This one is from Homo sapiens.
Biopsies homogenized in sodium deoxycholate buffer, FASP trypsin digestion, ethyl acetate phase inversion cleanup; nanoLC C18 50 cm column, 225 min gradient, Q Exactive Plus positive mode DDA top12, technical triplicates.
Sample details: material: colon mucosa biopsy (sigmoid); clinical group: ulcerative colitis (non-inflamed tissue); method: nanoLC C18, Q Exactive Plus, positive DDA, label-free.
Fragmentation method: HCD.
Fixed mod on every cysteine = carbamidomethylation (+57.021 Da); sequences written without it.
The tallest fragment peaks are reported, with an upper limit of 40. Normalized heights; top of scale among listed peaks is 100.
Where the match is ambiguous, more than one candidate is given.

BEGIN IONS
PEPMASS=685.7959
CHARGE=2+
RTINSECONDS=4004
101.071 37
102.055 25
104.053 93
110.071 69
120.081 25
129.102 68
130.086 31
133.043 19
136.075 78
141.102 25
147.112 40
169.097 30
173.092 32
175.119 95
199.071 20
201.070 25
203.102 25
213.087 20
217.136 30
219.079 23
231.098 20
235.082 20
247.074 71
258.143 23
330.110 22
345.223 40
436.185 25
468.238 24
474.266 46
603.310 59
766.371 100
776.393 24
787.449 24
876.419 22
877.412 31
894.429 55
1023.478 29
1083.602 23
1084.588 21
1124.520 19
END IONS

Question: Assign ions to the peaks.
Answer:
m/z 175.119: y1+ +R
m/z 345.223: y3+ +AV
m/z 474.266: y4+ +E
m/z 603.310: y5+ +E
m/z 766.371: y6+ +Y
m/z 894.429: y7+ +Q
m/z 1023.478: y8+ +E
m/z 1124.520: y9+ +T
m/z 247.074: b2+ +MD
m/z 876.419: y7-H2O+
m/z 330.110: b3-H2O+
m/z 219.079: a2+
m/z 203.102: int. TE-CO
m/z 213.087: int. TE-H2O
m/z 231.098: int. TE
m/z 101.071: imm(Q)
m/z 102.055: imm(E)
m/z 104.053: imm(M)
m/z 136.075: imm(Y)

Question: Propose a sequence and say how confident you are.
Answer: {"MDTEQYEEAVR": "99%"}